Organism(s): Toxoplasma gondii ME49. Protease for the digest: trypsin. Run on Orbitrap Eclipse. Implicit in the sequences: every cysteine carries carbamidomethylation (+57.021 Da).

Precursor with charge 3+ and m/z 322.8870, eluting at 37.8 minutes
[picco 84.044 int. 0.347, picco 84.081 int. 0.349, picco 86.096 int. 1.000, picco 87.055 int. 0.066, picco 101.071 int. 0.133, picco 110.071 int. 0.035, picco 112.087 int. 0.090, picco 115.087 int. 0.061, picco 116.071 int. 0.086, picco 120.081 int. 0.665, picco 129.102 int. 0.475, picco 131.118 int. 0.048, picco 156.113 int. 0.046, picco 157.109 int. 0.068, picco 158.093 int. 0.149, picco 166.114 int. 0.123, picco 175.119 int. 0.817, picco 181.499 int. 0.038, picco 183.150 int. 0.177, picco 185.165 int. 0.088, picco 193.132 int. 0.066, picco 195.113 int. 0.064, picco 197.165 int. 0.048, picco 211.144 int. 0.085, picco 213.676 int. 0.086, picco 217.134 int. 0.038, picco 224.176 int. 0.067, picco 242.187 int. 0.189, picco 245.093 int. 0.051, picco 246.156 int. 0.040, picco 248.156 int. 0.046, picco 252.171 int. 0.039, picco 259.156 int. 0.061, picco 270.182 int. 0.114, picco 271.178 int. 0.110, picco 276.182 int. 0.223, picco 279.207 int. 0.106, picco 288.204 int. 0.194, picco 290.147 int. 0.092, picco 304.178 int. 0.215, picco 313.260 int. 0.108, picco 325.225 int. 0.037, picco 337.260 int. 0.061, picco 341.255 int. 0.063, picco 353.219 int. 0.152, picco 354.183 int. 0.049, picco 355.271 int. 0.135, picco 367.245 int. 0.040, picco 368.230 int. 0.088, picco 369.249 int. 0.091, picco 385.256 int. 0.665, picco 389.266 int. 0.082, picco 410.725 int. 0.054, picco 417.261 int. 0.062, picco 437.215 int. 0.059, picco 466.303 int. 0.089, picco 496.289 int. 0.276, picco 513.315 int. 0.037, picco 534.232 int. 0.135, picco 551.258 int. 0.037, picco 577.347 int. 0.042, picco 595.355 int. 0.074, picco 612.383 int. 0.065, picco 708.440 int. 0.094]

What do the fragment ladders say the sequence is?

The precursor ion (m/z 322.8870, charge 3+) has a neutral mass of 965.639 Da.

y series, reading in from the C-terminus, initial value water plus a proton (19.018):
y1 175.119: +156.101 = R
y2 288.204: +113.085 = L/I
y3 385.256: +97.052 = P
y4 513.315: +128.059 = Q
y5 612.383: +99.068 = V
The whole peptide (MH+) lies 354.26 above the last y ion, matching an unread stretch

b series read N-terminus first; origin at a proton (1.007):
b2 242.187: +241.180 = a gap (could be K + L/I, in either order)
b3 355.271: +113.084 = L/I

Sequence with mass gaps: <gap 241.180>LVQPLR. L is written for L/I.

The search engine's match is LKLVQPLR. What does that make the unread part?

241.180 = LK (calculated 241.179)
Whole peptide: calculated 965.639 Da, measured 965.639.

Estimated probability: 98%
Assigned peaks: 84.044 imm Q-NH3, 84.081 imm K-NH3, 86.096 imm L/I, 101.071 imm Q, 112.087 imm R-NH3, 157.109 y_1-H2O, 158.093 y_1-NH3, 175.119 y_1, 183.150 internal-PL-CO, 193.132 y_3 2+, 211.144 internal-PL, 224.176 b_2-H2O, 242.187 b_2, 271.178 y_2-NH3, 288.204 y_2, 337.260 b_3-H2O, 341.255 internal-KLV, 355.271 b_3, 367.245 y_3-H2O, 368.230 y_3-NH3, 385.256 y_3, 496.289 y_4-NH3, 513.315 y_4, 595.355 y_5-NH3, 612.383 y_5, 708.440 y_6-NH3